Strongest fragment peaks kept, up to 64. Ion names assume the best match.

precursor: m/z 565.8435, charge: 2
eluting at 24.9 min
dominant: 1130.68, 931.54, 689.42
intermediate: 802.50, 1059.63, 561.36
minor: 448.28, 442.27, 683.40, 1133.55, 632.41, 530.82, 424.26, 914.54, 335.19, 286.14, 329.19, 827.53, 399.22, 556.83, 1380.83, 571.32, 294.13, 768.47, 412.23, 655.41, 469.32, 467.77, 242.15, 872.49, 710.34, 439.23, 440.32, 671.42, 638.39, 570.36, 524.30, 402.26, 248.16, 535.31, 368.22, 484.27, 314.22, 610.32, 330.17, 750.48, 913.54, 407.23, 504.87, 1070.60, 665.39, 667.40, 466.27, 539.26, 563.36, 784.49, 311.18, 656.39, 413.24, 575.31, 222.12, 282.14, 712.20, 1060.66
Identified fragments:
y2 +TK	248.16
y3 +S	335.19
y4 +L	448.28
y5 +I	561.36
y7 +GA	689.42
y8 +I	802.50
y9 +E	931.54
y10 +K	1059.63
b3 +AKE	329.19
b4 +I	442.27
b7 +GAI	683.40
y7-H2O	671.42
y8-H2O	784.49
y9-H2O	913.54
b4-H2O	424.26
b7-H2O	665.39
b10-NH3++	484.27
precursor-H2O++	556.83
precursor	1130.68
Ranked matches:
1. AKEIGAILSTK (99%)
Monoisotopic mass: 1129.6707 Da | Share of listed intensity explained: 73% | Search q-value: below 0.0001 | Taxon: Flavobacterium johnsoniae | Order not fixed by the main ion series: G5-A6, T10-K11

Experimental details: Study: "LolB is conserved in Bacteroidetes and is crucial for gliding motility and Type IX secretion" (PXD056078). Source species: Flavobacterium johnsoniae. Protein cleavage by trypsin. Spectra from timsTOF Pro.